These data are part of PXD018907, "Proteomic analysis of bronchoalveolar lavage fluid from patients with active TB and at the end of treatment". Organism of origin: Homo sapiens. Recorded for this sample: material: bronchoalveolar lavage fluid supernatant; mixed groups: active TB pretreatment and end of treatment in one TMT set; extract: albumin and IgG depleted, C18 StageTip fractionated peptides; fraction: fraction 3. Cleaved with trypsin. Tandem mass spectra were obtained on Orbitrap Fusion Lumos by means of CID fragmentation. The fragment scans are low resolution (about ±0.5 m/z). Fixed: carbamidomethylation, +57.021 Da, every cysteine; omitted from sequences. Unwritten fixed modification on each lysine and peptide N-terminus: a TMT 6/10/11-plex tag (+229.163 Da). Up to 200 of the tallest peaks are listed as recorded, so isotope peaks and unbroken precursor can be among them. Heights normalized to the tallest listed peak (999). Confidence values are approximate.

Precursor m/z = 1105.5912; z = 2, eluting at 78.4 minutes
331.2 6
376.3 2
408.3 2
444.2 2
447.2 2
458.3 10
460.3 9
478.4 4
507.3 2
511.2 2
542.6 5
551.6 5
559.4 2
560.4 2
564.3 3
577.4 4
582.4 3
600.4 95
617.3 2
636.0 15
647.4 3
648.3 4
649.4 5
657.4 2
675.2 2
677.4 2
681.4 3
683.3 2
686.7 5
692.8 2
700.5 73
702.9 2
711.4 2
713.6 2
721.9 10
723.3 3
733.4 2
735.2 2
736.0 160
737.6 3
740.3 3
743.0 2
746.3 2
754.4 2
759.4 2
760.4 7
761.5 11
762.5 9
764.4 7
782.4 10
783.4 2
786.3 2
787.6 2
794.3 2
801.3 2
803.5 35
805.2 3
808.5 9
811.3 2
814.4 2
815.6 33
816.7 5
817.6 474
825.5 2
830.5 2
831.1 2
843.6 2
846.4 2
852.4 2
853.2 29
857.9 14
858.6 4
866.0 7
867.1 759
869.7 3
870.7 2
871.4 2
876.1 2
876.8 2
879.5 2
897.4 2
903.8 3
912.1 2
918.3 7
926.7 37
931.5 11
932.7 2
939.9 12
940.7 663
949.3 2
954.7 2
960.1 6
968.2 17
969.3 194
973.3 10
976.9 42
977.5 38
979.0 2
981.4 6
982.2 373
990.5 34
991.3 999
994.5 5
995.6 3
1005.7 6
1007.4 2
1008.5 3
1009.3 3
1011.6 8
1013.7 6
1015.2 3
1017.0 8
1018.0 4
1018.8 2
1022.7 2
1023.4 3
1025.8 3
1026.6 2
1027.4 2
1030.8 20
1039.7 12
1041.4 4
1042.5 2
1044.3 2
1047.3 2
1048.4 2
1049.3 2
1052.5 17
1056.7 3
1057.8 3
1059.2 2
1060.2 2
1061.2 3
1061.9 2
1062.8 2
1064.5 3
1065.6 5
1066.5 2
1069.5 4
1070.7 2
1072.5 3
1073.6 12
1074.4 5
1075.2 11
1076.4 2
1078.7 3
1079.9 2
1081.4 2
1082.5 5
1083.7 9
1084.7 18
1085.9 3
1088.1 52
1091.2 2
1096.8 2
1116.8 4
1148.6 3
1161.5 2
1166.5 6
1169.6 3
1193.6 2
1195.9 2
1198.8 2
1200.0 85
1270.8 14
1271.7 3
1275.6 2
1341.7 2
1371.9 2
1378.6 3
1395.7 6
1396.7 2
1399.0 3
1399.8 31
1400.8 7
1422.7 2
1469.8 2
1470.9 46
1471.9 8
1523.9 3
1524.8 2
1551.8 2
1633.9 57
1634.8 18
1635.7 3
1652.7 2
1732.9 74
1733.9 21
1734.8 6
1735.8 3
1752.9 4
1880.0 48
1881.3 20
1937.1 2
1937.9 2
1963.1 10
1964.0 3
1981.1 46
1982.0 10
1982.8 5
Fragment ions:
* 815.6 = b3
* 1200.0 = b7
* 1399.8 = b9
* 700.5 = b9++
* 1470.9 = b10
* 736.0 = b10++
* 1633.9 = b11
* 817.6 = b11++
* 1732.9 = b12
* 867.1 = b12++
* 1880.0 = b13
* 1981.1 = b14
* 991.3 = b14++
* 982.2 = b14-H2O++
* 940.7 = y8 or b13++
* 816.7 = b3 isotope
* 1400.8 = b9 isotope
* 1471.9 = b10 isotope
* 1634.8 = b11 isotope
* 1733.9 = b12 isotope
* 1982.0 = b14 isotope
Peptide call: VEKPTADAEAYVFTPN
Match confidence: 0.99
Formula: C95[13C]8H158N20[15N]2O31; Monoisotopic mass: 2209.1672 Da; Mass error: +0.3 ppm; From protein: Complement C1s subcomponent (C1S, P09871); Specificity: one end was not made by the enzyme; Order not fixed by the main ion series: V1-K3, P4-D7, A8-E9, P15-N16